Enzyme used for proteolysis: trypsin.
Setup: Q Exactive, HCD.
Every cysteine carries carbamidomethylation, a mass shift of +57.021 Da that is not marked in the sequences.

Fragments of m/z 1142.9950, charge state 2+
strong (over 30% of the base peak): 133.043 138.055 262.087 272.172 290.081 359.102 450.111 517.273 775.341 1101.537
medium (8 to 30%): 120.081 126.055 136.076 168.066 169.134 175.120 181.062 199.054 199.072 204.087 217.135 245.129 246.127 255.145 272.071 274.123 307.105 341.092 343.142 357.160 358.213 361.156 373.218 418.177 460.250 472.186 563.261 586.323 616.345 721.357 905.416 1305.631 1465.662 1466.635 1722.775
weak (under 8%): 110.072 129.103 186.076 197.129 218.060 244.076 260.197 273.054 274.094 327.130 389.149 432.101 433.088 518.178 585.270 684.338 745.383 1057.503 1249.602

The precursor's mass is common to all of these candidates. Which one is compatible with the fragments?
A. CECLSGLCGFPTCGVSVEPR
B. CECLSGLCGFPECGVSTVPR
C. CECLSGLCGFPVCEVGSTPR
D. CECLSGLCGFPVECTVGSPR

C
b and y ions matched to peaks: 8 for A, 8 for B, 14 for C and 10 for D.

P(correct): 0.99
What each peak is: 120.081 is imm F, 133.043 is a1, 169.134 is internal PV-CO, 175.120 is y1, 197.129 is internal PV, 217.135 is internal FP-CO, 218.060 is internal CG, 245.129 is internal FP, 246.127 is internal CL-CO, 255.145 is y2-NH3, 262.087 is a2, 272.071 is b2-H2O, 272.172 is y2, 274.123 is internal CL, 290.081 is b2, 343.142 is internal CLS-H2O, 357.160 is internal PVC, 361.156 is internal CLS, 373.218 is y3, 389.149 is internal VCE, 418.177 is internal CLSG, 432.101 is b3-H2O, 450.111 is b3, 460.250 is y4, 517.273 is y5, 585.270 is internal PVCEV, 616.345 is y6, 745.383 is y7, 905.416 is y8, 1101.537 is y10, 1305.631 is y12, 1465.662 is y13, 1722.775 is y16